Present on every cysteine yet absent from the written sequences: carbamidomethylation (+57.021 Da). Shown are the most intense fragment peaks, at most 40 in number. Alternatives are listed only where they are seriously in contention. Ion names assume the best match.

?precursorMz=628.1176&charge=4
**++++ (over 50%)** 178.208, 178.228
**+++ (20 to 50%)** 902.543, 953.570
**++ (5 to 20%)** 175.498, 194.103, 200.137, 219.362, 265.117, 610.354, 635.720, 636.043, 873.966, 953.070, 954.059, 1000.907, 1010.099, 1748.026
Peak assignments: 200.137 -> b2, 610.354 -> b10(2+), 635.720 -> y16(3+), 902.543 -> y15(2+), 953.070 -> y16(2+), 953.570 -> y16(2+) iso1
Suggested sequence: AKEYITPFIRPVMQALLHIIR
Probability: 60%
Runners-up: other (confidence 40%)
Precursor neutral mass: 2508.441 Da

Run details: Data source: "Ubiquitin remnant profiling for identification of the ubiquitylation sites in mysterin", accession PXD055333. The sample material stems from Homo sapiens. The sample: strain: HEK293T; material: cells; genotype: mysterin RING finger mutant (H4014N) overexpression; extract: K-ε-GG ubiquitin remnant peptide enrichment. Protein digestion was performed with trypsin. The peptide ions were fragmented by HCD; the mass spectrometer was Orbitrap Fusion Lumos.